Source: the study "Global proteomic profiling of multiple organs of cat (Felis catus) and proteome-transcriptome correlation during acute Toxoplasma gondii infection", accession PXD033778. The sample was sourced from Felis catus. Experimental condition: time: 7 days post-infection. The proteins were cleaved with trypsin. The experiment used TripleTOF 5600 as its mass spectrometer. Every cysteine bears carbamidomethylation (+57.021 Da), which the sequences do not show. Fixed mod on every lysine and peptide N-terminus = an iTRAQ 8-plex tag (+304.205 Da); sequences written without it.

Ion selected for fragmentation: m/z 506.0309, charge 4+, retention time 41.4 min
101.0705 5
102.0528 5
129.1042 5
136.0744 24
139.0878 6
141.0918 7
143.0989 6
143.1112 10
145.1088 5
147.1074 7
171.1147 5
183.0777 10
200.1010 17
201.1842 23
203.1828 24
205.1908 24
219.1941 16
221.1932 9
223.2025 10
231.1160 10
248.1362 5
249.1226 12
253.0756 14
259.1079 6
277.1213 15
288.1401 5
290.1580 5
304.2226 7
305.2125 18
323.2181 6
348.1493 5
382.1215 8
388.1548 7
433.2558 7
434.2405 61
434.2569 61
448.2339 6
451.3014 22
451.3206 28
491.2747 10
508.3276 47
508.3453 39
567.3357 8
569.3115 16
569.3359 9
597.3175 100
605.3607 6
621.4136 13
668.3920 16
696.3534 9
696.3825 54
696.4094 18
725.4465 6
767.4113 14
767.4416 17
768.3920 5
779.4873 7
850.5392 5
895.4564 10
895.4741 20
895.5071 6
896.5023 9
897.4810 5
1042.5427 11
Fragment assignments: b2 at 597.3175, b1 at 434.2569, b3 at 696.3825, y2 at 508.3453, y1 at 451.3206, imm Y at 136.0744, b5 at 895.4741, whole tag at 305.2125, a2 at 569.3115, a3 at 668.3920, b4 at 767.4113, y3 at 621.4136, b6 at 1042.5427, y5 at 779.4873, y6 at 850.5392, imm Q at 101.0705, imm E at 102.0528
Potential peptides:
#1 EYVAQFEASALGK - confident
Modified residues: only the fixed ones
Elemental formula: C78[13C]14H145N21[15N]2O27
Calculated mass: 2020.1091 Da
Mass error: -7.2 ppm
Explained intensity: 44%
From protein: Apolipoprotein A-I (APOA1, A0ABI7YH13)
Residues: 101-113
Protein's organism: Felis catus
Observed mass: 2020.094 Da